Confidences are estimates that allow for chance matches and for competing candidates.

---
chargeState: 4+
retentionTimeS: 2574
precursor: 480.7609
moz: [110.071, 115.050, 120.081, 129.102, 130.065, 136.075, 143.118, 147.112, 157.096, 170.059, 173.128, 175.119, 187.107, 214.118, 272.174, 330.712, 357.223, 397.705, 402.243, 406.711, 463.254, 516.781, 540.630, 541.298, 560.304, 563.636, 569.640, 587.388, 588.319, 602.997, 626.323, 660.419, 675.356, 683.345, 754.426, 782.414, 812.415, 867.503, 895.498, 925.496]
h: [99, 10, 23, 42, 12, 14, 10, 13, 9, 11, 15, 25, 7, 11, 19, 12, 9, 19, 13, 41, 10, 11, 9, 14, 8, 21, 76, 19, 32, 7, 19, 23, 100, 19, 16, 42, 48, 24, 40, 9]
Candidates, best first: {"GGVSLRPGDGVIHSWLNR": 0.99}
Formula: C84H134N28O24 | Calculated mass: 1919.0126 Da | Precursor error: +1.0 ppm | Bonds covered: 10 of 17 | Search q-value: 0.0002 | Observed mass: 1919.014 Da | Order not fixed by the main ion series: L5-D9, G10-V11, L16-N17
Peak annotations: y5 675.356, immonium H 110.071, y15(3+) 569.640, y6 812.415, int. GV-CO 129.102, y6(2+) 406.711, y4 588.319, y1 175.119, y6-H2O(2+) 397.705, y9(2+) 541.298, y3 402.243, b3 214.118, b2 115.050, y7(2+) 463.254, int. GV 157.096, int. SLR 357.223, y14(3+) 540.630, y7 925.496, int. VS 187.107

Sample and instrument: Digestion was done with trypsin. Measurements were performed with Q Exactive HF as the instrument.